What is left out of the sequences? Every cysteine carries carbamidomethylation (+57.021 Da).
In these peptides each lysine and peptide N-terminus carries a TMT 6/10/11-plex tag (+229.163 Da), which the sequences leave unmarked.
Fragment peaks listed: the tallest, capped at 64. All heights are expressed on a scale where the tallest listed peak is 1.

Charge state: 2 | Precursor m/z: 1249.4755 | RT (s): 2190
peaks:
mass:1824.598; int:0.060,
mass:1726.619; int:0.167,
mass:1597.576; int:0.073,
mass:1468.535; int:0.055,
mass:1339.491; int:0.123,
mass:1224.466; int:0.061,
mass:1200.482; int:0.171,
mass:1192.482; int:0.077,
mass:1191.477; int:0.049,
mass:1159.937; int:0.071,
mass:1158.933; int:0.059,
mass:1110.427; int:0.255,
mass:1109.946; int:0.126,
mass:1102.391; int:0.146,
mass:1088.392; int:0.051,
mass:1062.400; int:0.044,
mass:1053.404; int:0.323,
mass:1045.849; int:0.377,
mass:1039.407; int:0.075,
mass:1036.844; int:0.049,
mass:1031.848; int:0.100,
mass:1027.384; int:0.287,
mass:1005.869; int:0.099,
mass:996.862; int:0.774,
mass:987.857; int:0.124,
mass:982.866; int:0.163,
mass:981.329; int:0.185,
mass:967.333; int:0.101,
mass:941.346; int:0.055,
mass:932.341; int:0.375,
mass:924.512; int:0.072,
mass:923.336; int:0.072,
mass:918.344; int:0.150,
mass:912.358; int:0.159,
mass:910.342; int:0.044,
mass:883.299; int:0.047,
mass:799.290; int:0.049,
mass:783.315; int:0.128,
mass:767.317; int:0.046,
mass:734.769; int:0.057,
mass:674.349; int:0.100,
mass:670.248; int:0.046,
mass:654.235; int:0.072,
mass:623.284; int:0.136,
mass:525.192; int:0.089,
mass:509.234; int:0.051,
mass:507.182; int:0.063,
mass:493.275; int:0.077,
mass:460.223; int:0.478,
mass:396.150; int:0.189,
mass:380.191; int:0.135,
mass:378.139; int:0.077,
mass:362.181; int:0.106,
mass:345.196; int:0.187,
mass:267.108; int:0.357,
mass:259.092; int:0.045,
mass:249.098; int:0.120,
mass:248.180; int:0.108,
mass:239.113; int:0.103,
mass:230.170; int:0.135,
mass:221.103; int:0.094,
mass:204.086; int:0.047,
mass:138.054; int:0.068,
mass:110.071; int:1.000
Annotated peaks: 110.071 is imm H, 230.170 is cleaved tag, 239.113 is internal EH-CO, 249.098 is internal EH-H2O, 259.092 is internal EE, 267.108 is internal EH, 345.196 is b1, 362.181 is internal HEI-H2O, 378.139 is internal EEH-H2O, 380.191 is internal HEI, 396.150 is internal EEH, 460.223 is b2, 493.275 is internal HEIL, 509.234 is internal EHEI, 525.192 is internal EEEH, 623.284 is b3, 674.349 is y5, 783.315 is b4, 912.358 is b5, 932.341 is b13-H3PO4²⁺, 981.329 is b13²⁺, 996.862 is b14-H3PO4²⁺, 1027.384 is b6, 1036.844 is b14-H2O²⁺, 1045.849 is b14²⁺, 1053.404 is b15-H3PO4²⁺, 1102.391 is b15²⁺, 1109.946 is b16-H3PO4²⁺, 1110.427 is b7-H3PO4, 1158.933 is b16²⁺, 1200.482 is prec-H3PO4²⁺, 1224.466 is b8-H3PO4, 1339.491 is b9-H3PO4, 1468.535 is b10-H3PO4, 1597.576 is b11-H3PO4, 1726.619 is b12-H3PO4, 1824.598 is b12
What it could be:
#1 DDYCEDT(+79.97)NDEEEHEILY | high, 99%
Monoisotopic mass: 2496.9355 Da; Intensity explained: 78%; Cleavages seen: 11 of 16; Protein match: Solute carrier family 35 member C2 isoform X7 (slc35h1, A0AC58IIW7); Residues: 346-362; Protein's organism: Danio rerio; Precursor neutral mass: 2496.936 Da

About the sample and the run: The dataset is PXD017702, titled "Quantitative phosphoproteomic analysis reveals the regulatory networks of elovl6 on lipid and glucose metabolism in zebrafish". The sample under study is from Danio rerio. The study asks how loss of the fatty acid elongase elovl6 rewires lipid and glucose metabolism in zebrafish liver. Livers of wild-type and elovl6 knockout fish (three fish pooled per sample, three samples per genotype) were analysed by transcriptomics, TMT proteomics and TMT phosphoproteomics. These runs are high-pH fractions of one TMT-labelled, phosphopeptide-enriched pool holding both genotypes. Recorded for this sample: material: liver; extract: IMAC phosphopeptide enrichment; tmt mix: wild type and elovl6 knockout livers. Proteolysis was carried out with trypsin. The spectra come from Q Exactive Plus, and fragmentation was by HCD.